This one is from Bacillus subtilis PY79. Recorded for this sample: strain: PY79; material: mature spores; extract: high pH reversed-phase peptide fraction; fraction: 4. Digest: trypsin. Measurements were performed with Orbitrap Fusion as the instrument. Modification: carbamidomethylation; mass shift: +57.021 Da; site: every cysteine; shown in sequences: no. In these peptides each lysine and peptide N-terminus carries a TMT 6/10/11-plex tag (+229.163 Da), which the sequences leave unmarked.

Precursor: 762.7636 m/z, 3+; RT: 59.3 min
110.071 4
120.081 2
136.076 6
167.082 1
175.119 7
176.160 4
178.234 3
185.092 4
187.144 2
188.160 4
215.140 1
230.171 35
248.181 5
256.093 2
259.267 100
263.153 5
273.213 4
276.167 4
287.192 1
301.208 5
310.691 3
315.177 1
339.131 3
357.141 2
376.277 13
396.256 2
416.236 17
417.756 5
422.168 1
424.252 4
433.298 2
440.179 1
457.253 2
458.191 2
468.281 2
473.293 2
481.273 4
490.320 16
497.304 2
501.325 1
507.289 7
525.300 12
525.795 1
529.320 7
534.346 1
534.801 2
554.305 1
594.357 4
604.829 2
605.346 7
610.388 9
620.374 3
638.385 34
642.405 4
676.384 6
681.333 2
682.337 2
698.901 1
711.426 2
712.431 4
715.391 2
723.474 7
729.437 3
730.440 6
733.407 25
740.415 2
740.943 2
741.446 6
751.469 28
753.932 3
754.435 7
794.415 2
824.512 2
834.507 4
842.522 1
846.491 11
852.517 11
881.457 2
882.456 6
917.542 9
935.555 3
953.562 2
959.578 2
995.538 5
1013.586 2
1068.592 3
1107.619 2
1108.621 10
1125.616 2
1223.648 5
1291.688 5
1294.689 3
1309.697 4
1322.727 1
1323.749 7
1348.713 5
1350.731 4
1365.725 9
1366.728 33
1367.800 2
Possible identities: {"GHTLITTDGTTLLGADNK": "99%"}
Error: +2.5 ppm
Backbone bonds with an ion: 16 of 17
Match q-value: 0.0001
Taxon: Bacillus subtilis
Order not fixed by the main ion series: none
Peak annotations: immonium H = 110.071, whole tag = 230.171, b3++ = 263.153, b1+ = 287.192, b4-H2O++ = 310.691, y1+ = 376.277, a2+ = 396.256, b6-H2O++ = 417.756, b2+ = 424.252, b7-H2O++ = 468.281, y2-NH3+ = 473.293, y2+ = 490.320, a3+ = 497.304, b3-H2O+ = 507.289, b3+ = 525.300, b8-H2O++ = 525.795, b8++ = 534.801, b9-H2O++ = 554.305, b10-H2O++ = 604.829, y3+ = 605.346, a4+ = 610.388, b4-H2O+ = 620.374, b4+ = 638.385, y4+ = 676.384, y5-H2O+ = 715.391, a5+ = 723.474, y5+ = 733.407, b5+ = 751.469, b6-H2O+ = 834.507, y6+ = 846.491, b6+ = 852.517, b7-H2O+ = 935.555, b7+ = 953.562, y7+ = 959.578, b8+ = 1068.592, b9+ = 1125.616, b11-H2O+ = 1309.697
Probably co-isolated: ADLISIGGGTYAR (2+, m/z 761.93): y1+ = 175.119, b2+ = 416.236, b3+ = 529.320, b4+ = 642.405, y7+ = 681.333, b5+ = 729.437, y8+ = 794.415, b6+ = 842.522, b9+ = 1013.586, y11+ = 1107.619